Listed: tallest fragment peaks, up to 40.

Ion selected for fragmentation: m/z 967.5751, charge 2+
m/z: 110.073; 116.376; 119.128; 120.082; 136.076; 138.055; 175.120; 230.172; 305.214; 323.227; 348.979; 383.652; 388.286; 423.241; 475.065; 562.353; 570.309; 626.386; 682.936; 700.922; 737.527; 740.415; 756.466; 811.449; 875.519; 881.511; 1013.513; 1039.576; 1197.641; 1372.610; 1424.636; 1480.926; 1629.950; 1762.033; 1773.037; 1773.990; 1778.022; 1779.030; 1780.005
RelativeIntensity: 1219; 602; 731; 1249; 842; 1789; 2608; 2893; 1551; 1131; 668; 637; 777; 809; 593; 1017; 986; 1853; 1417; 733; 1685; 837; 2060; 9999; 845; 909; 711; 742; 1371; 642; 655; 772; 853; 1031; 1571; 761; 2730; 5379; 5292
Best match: (tmtpro)-K(tmtpro)LASDAGIFFTR (99%)
Modified residues: a TMTpro tag on the N-terminus and a TMTpro tag on K1
Chemical formula: C77[13C]14H146N18[15N]4O23
Calculated mass: 1933.1282 Da
Species: Mus musculus
Residues whose order the peaks leave open: L2-A3, S4-D5, F10-T11
Assignments:
| m/z | ion |
|---|---|
| 175.120 | y1 |
| 423.241 | y3 |
| 570.309 | y4 |
| 740.415 | y6 |
| 811.449 | y7 |
| 1013.513 | y9 |
| 1197.641 | y11 |
| 737.527 | b1 |
| 626.386 | b7^2 |
| 682.936 | b8^2 |
| 756.466 | b9^2 |
| 120.082 | Imm-F |

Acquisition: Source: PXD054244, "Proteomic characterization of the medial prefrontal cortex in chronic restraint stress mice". The sample derives from Mus musculus. Sample details: material: medial prefrontal cortex. The enzyme used for digestion was trypsin. Instrument: Orbitrap Fusion Lumos.